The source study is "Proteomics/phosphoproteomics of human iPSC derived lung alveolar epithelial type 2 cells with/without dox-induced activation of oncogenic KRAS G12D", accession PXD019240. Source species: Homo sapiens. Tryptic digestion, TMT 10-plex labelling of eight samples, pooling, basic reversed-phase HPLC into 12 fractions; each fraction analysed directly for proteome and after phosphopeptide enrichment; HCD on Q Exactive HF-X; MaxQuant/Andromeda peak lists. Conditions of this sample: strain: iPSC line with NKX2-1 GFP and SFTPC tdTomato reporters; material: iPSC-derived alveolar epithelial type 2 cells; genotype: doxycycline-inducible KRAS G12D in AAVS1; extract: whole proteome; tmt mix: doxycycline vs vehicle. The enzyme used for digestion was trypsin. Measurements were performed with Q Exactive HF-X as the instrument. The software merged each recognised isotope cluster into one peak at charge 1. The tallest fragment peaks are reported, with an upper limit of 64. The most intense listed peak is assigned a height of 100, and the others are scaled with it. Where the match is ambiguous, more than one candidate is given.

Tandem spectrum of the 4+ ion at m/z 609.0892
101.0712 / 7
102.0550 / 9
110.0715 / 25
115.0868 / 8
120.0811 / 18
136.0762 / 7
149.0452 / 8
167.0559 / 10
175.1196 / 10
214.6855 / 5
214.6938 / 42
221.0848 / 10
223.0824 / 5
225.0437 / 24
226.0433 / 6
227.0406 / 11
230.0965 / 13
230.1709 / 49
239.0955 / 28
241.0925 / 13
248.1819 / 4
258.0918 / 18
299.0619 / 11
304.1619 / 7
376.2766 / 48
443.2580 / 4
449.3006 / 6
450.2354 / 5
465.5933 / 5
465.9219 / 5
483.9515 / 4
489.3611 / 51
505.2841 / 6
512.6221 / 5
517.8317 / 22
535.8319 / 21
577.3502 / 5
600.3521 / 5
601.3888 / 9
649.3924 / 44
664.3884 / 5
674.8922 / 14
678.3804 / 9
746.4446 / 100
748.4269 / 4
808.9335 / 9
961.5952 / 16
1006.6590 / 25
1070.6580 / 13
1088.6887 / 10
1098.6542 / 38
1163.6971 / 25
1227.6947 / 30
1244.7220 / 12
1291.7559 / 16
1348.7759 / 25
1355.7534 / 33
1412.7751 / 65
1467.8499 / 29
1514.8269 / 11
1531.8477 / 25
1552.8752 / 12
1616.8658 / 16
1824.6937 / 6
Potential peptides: {"[TMT6plex]-K[TMT6plex]M[Oxidation]GLGHEQGFGAPC[Carbamidomethyl]LK[TMT6plex]": "very strong"}
Mods: a TMT 6/10/11-plex tag on the N-terminus, a TMT 6/10/11-plex tag on K1, oxidation on M2, carbamidomethylation on C14 and a TMT 6/10/11-plex tag on K16
Theoretical neutral mass: 2432.3277 Da
Precursor mass error: +0.0 ppm
Species: Homo sapiens
Measured neutral mass: 2432.328 Da
Annotation: 376.2766 is y1 | 489.3611 is y2 | 649.3924 is y3 | 746.4446 is y4 | 961.5952 is b5 | 1098.6542 is b6 | 1227.6947 is b7 | 1355.7534 is b8 | 678.3804 is b8²⁺ | 1412.7751 is b9 | 1616.8658 is b11 | 808.9335 is b11²⁺ | 1163.6971 is b7-CH4SO | 1291.7559 is b8-CH4SO | 1348.7759 is b9-CH4SO | 1552.8752 is b11-CH4SO | 1070.6580 is a6 | 230.0965 is int(PC[Carbamidomethyl]-CO) | 258.0918 is int(PC[Carbamidomethyl]) | 101.0712 is imm(Q) | 102.0550 is imm(E) | 110.0715 is imm(H) | 120.0811 is imm(F) | 230.1709 is cleaved tag